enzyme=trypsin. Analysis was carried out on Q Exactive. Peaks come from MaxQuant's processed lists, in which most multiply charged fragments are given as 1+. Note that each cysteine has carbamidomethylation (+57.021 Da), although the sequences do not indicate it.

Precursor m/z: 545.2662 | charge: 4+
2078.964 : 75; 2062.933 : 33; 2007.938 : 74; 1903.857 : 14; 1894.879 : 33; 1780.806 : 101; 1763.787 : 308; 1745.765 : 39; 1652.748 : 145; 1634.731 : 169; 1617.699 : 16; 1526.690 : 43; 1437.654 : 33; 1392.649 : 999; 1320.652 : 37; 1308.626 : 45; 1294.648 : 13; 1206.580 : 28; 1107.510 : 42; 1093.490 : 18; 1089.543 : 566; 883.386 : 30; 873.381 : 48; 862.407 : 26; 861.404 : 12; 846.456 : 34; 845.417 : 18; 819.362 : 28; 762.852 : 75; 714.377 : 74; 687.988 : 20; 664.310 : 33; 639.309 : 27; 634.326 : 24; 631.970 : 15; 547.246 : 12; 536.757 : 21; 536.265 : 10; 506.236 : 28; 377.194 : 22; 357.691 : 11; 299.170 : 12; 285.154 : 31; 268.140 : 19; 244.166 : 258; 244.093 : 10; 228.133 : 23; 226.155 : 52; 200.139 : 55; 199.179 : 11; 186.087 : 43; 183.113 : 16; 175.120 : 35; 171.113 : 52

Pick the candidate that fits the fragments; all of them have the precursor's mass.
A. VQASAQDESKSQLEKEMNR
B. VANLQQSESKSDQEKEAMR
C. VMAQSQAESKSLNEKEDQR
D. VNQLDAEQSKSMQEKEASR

B

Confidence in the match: firm
Matched peaks: 171.113 (b2); 175.120 (y1); 285.154 (b3); 299.170 (internal-ANL); 377.194 (y3); 506.236 (y4); 547.246 (y9 2+); 631.970 (y16 3+); 634.326 (y5); 762.852 (y13 2+); 1093.490 (y9); 1308.626 (y11); 1437.654 (y12); 1526.690 (b14-H2O); 1634.731 (y14-H2O); 1652.748 (y14); 1763.787 (y15-NH3); 1780.806 (y15); 2007.938 (y17); 2078.964 (y18)